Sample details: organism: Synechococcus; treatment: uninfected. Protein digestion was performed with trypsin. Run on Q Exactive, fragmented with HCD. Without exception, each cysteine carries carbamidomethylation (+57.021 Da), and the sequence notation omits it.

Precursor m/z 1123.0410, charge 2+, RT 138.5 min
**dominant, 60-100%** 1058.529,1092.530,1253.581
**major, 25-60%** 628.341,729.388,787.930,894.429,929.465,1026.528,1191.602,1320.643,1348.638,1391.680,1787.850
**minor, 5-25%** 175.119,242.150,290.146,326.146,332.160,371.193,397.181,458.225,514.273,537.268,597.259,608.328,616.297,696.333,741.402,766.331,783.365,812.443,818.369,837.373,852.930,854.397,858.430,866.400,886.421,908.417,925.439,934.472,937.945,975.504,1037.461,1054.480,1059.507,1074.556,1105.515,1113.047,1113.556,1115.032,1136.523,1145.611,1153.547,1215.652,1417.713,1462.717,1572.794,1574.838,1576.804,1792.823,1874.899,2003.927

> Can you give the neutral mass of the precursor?
2244.067 Da, where the mass equals 2 times (m/z − 1.00728).

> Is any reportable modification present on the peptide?
No, none.

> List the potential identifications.
LQESPNNAAEVYAETPQLDR
Probability: 99%

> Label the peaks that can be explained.
175.119 y(1) | 242.150 b(2) | 290.146 y(2) | 326.146 int PNN | 371.193 b(3) | 397.181 int PNNA | 458.225 b(4) | 537.268 b(5)-H2O | 597.259 int PNNAAE | 628.341 y(5) | 729.388 y(6) | 766.331 b(7)-NH3 | 783.365 b(7) | 837.373 b(8)-NH3 | 854.397 b(8) | 858.430 y(7) | 894.429 y(16)(2+) | 908.417 b(9)-NH3 | 925.439 b(9) | 929.465 y(8) | 937.945 y(17)(2+) | 1037.461 b(10)-NH3 | 1054.480 b(10) | 1092.530 y(9) | 1136.523 b(11)-NH3 | 1153.547 b(11) | 1191.602 y(10) | 1320.643 y(11) | 1391.680 y(12) | 1462.717 y(13) | 1787.850 y(16) | 1874.899 y(17) | 2003.927 y(18)

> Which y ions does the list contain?
y1, y2, y5, y6, y7, y8, y9, y10, y11, y12, y13, y16, y17 and y18.

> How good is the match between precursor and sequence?
From the calculated m/z, 1123.0402, an error of +0.7 ppm follows.

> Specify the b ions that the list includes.
b2, b3, b4, b7, b8, b9, b10 and b11.

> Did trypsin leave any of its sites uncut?
There are none.